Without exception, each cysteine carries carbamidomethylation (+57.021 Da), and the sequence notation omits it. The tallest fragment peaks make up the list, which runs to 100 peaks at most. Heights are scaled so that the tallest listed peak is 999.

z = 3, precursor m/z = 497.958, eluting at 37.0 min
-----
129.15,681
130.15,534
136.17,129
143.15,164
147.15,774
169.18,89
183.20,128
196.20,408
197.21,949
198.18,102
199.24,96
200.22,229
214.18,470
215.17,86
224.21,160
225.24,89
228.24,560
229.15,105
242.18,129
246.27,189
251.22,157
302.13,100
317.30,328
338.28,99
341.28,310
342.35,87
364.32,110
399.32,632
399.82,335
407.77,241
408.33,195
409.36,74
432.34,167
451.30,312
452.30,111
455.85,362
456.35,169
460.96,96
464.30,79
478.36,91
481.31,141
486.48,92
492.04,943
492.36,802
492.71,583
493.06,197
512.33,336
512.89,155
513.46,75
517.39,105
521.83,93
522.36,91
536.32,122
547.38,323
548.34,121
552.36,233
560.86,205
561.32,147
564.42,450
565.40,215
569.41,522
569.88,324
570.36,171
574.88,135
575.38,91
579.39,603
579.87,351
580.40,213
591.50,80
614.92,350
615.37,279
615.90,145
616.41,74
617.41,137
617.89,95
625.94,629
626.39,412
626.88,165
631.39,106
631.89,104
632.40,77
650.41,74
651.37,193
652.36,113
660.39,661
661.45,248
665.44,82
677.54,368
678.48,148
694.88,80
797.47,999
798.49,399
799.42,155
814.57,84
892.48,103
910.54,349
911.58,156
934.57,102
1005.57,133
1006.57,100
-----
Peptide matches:
1. QILNLLHIDDAVK	99%
Matched intensity: 41% | Backbone bonds with an ion: 11 of 12 | Protein's organism: Nitrosopumilus maritimus | Observed mass: 1490.852 Da
Annotated peaks:
m/z 129.15: y1-H2O
m/z 147.15: y1
m/z 214.18: a2
m/z 224.21: b2-H2O
m/z 228.24: y2-H2O
m/z 242.18: b2
m/z 246.27: y2
m/z 317.30: y3
m/z 338.28: b3-NH3
m/z 399.32: y7 2+
m/z 432.34: y4
m/z 455.85: y8 2+
m/z 464.30: b8-H2O 2+
m/z 492.04: precursor-H2O 3+
m/z 512.33: y9 2+
m/z 547.38: y5
m/z 548.34: y5 isotope
m/z 569.41: y10 2+
m/z 625.94: y11 2+
m/z 660.39: y6
m/z 661.45: y6 isotope
m/z 797.47: y7
m/z 798.49: y7 isotope
m/z 910.54: y8
m/z 911.58: y8 isotope

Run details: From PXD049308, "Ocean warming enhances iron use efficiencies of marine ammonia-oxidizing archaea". Species sampled: Nitrosopumilus maritimus SCM1. Conditions of this sample: strain: SCM1; material: whole cells; medium: trace metal clean medium with 1 mM ammonia. Digestion was done with trypsin. Instrument for these spectra: Orbitrap Fusion. MS2 resolution: low (0.5 m/z tolerance).